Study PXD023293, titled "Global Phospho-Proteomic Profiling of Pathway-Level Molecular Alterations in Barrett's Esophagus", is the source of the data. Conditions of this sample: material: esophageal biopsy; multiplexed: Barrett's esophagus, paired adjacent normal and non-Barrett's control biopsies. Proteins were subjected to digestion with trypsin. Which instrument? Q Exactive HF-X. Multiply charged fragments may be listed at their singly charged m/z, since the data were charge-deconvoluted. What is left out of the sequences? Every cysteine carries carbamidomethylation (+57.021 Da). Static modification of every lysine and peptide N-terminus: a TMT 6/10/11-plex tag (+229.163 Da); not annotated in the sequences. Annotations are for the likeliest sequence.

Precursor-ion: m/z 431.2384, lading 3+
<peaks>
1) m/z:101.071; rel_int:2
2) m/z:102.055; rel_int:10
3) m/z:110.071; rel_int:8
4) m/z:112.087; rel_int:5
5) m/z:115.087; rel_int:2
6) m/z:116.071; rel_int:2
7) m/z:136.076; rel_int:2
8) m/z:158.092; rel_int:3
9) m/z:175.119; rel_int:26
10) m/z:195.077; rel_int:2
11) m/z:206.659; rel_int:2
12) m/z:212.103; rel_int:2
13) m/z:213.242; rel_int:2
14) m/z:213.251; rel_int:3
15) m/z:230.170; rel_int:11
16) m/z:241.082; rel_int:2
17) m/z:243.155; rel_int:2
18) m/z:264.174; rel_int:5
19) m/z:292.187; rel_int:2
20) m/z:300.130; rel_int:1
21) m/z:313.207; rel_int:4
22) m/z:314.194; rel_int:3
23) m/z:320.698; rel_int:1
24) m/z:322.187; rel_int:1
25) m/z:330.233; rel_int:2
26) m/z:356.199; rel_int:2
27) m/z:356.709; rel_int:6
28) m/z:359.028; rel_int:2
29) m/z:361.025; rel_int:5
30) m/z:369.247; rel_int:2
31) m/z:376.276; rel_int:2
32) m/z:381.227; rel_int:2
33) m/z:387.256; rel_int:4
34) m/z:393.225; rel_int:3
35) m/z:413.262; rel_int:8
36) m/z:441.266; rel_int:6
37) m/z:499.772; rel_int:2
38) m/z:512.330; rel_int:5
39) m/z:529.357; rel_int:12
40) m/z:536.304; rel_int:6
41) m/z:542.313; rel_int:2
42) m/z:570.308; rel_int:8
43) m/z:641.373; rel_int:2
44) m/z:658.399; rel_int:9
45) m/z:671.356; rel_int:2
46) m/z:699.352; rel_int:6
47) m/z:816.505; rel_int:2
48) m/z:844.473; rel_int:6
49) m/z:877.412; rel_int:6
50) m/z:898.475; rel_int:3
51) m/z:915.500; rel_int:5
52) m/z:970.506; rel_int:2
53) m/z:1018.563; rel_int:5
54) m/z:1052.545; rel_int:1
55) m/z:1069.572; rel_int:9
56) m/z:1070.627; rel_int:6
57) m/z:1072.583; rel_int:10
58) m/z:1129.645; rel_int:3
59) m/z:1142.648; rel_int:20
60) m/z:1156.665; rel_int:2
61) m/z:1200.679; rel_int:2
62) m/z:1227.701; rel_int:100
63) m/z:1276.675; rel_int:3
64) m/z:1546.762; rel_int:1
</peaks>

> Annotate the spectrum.
  175.119 y1
  529.357 y4
  658.399 y5
  915.500 y7
  158.092 y1-NH3
  313.207 y2-H2O
  314.194 y2-NH3
  413.262 y3-NH3
  512.330 y4-NH3
  641.373 y5-NH3
  320.698 y5-H2O^2+
  898.475 y7-NH3
  441.266 b2-CH4SO
  570.308 b3-CH4SO
  699.352 b4-CH4SO
  101.071 Q immonium
  102.055 E immonium
  112.087 R-NH3 immonium
  230.170 tag ion

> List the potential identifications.
1) M(ox)QEEVVRR [99%]

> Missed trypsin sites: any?
Yes: after R7 (1 in all).

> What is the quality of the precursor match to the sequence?
We calculate m/z 431.2378, so the error is +1.3 ppm.

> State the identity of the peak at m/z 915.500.
The m/z 915.500 peak is y7, meaning the last 7 residues (QEEVVRR), charge 1+.